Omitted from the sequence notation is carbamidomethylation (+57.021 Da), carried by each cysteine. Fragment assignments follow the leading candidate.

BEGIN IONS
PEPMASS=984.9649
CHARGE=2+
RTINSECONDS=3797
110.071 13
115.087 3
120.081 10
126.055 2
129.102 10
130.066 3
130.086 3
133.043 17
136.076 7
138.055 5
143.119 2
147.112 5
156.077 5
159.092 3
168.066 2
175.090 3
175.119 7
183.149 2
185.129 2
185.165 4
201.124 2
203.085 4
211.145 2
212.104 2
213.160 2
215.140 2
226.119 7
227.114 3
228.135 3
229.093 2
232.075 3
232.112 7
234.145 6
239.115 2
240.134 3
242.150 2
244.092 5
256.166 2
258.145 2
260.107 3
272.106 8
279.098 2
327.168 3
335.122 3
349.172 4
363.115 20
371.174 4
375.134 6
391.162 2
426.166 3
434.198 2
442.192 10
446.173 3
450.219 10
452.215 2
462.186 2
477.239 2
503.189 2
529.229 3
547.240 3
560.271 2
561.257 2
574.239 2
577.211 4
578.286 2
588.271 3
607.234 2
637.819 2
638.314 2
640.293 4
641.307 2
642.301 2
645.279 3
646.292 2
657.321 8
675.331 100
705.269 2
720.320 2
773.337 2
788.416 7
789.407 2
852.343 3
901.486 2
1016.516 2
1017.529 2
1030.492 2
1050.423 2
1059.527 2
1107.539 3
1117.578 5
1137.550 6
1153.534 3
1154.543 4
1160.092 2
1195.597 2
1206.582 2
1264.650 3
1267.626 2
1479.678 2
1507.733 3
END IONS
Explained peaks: 147.112 is y1 +K | 234.145 is y2 +S | 349.172 is y3 +D | 450.219 is y4 +T | 578.286 is y5 +Q | 675.331 is y6 +P | 788.416 is y7 +I | 901.486 is y8 +L | 1016.516 is y9 +D | 1117.578 is y10 +T | 1264.650 is y11 +F | 1507.733 is y13 +DQ | 203.085 is b2 +MA | 363.115 is b3 +C | 462.186 is b4 +V | 577.211 is b5 +D | 705.269 is b6 +Q | 852.343 is b7 +F | 129.102 is y1-H2O | 130.086 is y1-NH3 | 560.271 is y5-H2O | 561.257 is y5-NH3 | 657.321 is y6-H2O | 175.090 is a2 | 335.122 is a3 | 183.149 is internal IP-CO | 211.145 is internal IP | 226.119 is internal PQ | 232.075 is internal AC | 232.112 is internal CV-CO | 244.092 is internal DQ | 260.107 is internal CV | 327.168 is internal PQT | 375.134 is internal CVD | 391.162 is internal DQF | 442.192 is internal PQTD | 446.173 is internal ACVD | 503.189 is internal CVDQ | 529.229 is internal PQTDS | 120.081 is F immonium | 133.043 is C(cam) immonium
Peptide: MACVDQFTDLIPQTDSK
Conf.: 90%
PTMs: only the fixed ones; Error: +9.3 ppm; Matched intensity: 64%; Neutral mass: 1967.915 Da; Stretches of unproven order: M1-A2

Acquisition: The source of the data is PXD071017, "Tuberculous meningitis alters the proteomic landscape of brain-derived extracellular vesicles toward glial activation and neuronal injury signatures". The specimen is from Oryctolagus cuniculus. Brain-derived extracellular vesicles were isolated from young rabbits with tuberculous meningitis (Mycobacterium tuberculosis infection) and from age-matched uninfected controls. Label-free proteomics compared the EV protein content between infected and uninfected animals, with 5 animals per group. Recorded for this sample: material: brain-derived extracellular vesicles. Protein digestion was performed with trypsin. Spectra from Orbitrap Exploris 240.